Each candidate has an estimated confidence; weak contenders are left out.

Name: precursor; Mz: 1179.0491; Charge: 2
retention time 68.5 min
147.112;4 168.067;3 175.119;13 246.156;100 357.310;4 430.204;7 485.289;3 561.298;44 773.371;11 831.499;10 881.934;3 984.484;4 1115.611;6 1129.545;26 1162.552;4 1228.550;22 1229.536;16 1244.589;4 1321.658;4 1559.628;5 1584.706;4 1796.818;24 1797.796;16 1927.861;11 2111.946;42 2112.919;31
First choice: SGERPVTAGEEDEQVPDSIDAR [90%]
Mods: none
Theoretical neutral mass: 2356.0779 Da
Share of listed intensity explained: 74%
Source protein: Cytosolic iron-sulfur assembly component 2B (CIAO2B, Q9Y3D0)
Position in protein: 23-44
Protein's organism: Homo sapiens
Neutral mass: 2356.084 Da
Residues whose order the peaks leave open: S1-R4, P5-E10, E13-V15, P16-D17, S18-D20
Interpreted peaks: 175.119 (y1+); 246.156 (y2+); 561.298 (y5+); 773.371 (y7+); 1129.545 (y10+); 1244.589 (y11+); 1927.861 (y18+); 430.204 (b4+); 984.484 (b10+); 1228.550 (b12+); 1584.706 (b15+); 1796.818 (b17+); 2111.946 (b20+)

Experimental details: Taxon: Homo sapiens. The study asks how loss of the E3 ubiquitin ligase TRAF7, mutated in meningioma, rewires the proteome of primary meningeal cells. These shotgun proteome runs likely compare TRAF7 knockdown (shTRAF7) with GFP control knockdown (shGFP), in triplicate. Sample conditions: material: primary meningeal cells; extract: tryptic digest, total proteome. The digest was prepared with trypsin. The experiment used Q Exactive HF as its mass spectrometer.